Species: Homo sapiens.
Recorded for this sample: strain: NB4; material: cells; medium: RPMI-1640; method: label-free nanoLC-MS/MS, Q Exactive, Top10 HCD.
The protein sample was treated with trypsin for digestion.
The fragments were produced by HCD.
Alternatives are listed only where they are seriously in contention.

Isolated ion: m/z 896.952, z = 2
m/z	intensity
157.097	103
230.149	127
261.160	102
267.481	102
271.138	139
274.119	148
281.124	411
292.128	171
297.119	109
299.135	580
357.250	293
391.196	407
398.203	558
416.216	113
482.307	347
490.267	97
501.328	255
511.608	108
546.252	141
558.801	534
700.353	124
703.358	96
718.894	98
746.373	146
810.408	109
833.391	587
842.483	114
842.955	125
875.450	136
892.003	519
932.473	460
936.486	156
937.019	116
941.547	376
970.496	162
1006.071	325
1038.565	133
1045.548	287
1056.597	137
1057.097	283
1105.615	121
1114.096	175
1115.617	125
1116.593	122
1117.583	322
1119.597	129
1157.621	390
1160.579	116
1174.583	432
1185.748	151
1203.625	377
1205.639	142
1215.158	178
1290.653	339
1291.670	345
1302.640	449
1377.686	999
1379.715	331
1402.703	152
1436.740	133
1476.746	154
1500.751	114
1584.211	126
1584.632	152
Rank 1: (+43.01)-VSSVSSSALVSSLHMMK
How sure: 0.99
Modified residues: carbamylation on the N-terminus
Backbone bonds with an ion: 10 of 16
Protein: Coatomer subunit gamma-2 (COPG2, Q9UBF2)
Protein's organism: Homo sapiens
Measured neutral mass: 1791.889 Da
Residues whose order the peaks leave open: V1-S3, S12-L13, H14-K17
Peak assignments:
299.135 b3-H2O
398.203 b4-H2O
416.216 b4
546.252 y4
558.801 y10++
746.373 y6
833.391 y7
932.473 y8
1045.548 y9
1116.593 y10
1203.625 y11
1290.653 y12
1377.686 y13
1476.746 y14